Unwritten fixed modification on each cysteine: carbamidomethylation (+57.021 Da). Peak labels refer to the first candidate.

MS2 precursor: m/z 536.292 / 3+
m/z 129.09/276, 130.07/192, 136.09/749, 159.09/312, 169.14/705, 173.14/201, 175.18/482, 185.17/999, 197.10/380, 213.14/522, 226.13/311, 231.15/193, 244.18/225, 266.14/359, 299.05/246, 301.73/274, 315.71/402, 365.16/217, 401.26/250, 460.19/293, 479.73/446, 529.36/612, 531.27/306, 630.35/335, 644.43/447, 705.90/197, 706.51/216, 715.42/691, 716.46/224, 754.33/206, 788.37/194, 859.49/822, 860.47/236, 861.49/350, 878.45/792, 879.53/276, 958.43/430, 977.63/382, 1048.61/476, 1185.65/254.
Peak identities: 175.18 y1, 401.26 y3, 529.36 y4, 644.43 y5, 715.42 y6, 878.45 y7, 977.63 y8, 1048.61 y9, 1185.65 y10, 705.90 y12(2+), 754.33 y13(2+), 197.10 b2, 630.35 b6, 315.71 b6(2+), 365.16 b7(2+), 169.14 a2, 266.14 a3, 136.09 Y immonium, 716.46 y6 M+1, 879.53 y7 M+1
Suggested sequence: VPPQHAVYADQLLR 0.99
Elemental formula: C73H115N21O20 | Calculated monoisotopic mass: 1605.8627 Da | Share of listed intensity explained: 54% | Cleavages seen: 11 of 13 | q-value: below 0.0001 | From protein: LOV domain-containing protein (AB1Y20_009768, A0AB34K2J2) | Location: 1262-1275 | Organism: Prymnesium parvum | Observed mass: 1605.854 Da | Order not fixed by the main ion series: P3-Q4

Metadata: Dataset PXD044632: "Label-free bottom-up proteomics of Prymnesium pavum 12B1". The biological source of the sample is Prymnesium parvum. The digesting enzyme was trypsin. Instrument and fragmentation method: Orbitrap Fusion, HCD. Expect fragment mass errors of up to 0.5 m/z.